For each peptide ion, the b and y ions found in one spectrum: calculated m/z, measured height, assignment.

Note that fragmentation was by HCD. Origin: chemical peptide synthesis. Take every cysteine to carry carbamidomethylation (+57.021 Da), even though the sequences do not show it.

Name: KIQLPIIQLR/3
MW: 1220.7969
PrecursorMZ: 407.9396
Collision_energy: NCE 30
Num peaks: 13
175.119 23 y1
265.176 11 y4(2+)
288.203 21 y2
290.694 8 b5(2+)
370.245 32 b3
416.262 79 y3
483.329 80 b4
529.346 100 y4
580.382 17 b5
642.430 13 y5
693.466 20 b6
739.482 8 y6
806.550 1 b7

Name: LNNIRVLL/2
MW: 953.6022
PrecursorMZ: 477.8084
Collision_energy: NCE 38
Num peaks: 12
132.102 34 y1
228.134 39 b2
245.186 9 y2
306.185 13 b5(2+)
342.177 12 b3
500.355 37 y4
611.362 40 b5
613.440 32 y5
710.431 28 b6
727.482 95 y6
823.515 5 b7
841.525 100 y7

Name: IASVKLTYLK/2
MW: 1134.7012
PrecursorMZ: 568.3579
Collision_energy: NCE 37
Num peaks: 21
147.113 100 y1
185.128 99 b2
260.197 47 y2
272.160 41 b3
371.229 8 b4
383.247 23 y6(2+)
423.260 33 y3
432.781 10 y7(2+)
476.297 44 y8(2+)
499.324 19 b5
511.816 66 y9(2+)
524.308 63 y4
612.408 13 b6
637.392 79 y5
713.456 14 b7
765.487 95 y6
864.555 26 y7
876.519 22 b8
951.587 71 y8
989.603 2 b9
1022.624 39 y9